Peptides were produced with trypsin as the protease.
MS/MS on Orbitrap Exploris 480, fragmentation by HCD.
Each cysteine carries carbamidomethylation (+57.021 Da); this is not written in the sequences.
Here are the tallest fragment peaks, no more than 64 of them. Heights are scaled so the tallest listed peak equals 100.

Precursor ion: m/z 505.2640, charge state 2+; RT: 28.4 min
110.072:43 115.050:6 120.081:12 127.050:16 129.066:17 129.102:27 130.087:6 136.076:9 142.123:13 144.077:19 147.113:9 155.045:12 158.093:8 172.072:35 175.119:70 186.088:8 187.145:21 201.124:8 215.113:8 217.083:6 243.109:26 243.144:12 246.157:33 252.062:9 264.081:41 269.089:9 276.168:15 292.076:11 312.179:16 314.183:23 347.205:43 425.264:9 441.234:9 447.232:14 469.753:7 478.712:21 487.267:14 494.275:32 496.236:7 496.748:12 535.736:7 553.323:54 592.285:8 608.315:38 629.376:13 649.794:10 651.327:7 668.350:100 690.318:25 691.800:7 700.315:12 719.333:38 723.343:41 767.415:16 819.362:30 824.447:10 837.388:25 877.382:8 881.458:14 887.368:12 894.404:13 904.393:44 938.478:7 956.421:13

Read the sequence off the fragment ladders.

The 2+ precursor ion, m/z 505.2640, has neutral mass 1008.513 Da.

y series | from C-terminus | start H2O + H+ (19.018):
y1 175.119: +156.101 = R
y2 312.179: +137.060 = H
y3 425.264: +113.085 = L/I
y ion 553.323: +128.059 = perhaps Q, or A + G (order unknown)
y ion 668.350: +115.027 = D
y ion 767.415: +99.065 = V
y ion 824.447: +57.032 = G
y ion 881.458: +57.011 = G
y ion 938.478: +57.020 = G
Step from the final y ion to the whole peptide (MH+): 71.04 = A

b series, read from the N-terminus, starting from a proton (1.007):
b ion 129.066: +128.059 = perhaps Q, or A + G (order unknown)
b ion 186.088: +57.022 = G
b ion 243.109: +57.021 = G

These steps get as far as AGGGVD{128.059}LHR, leaving the gaps open. Mass does not tell L from I, so L stands for either.

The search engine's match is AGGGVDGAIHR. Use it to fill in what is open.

The gap of 128.059 is GA, calculated 128.059.
Its calculated mass is 1008.510 Da, and the precursor gives 1008.513.

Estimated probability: 99%
Assigned peaks: y_1 = 175.119 | y_2 = 312.179 | y_3 = 425.264 | y_5 = 553.323 | y_6 = 668.350 | y_7 = 767.415 | y_8 = 824.447 | y_9 = 881.458 | y_9(2+) = 441.234 | y_10 = 938.478 | b_2 = 129.066 | b_3 = 186.088 | b_4 = 243.109 | y_6-NH3 = 651.327 | a_3 = 158.093 | a_4 = 215.113 | parent-NH3(2+) = 496.748 | H immonium = 110.072
Probable second peptide in the scan: NGNDNFTAR, 2+, precursor 504.73. Ions: b_2 = 172.072 | y_2 = 246.157 | y_3 = 347.205 | y_4 = 494.275 | y_5 = 608.315 | y_6 = 723.343 | y_7 = 837.388 | y_8 = 894.404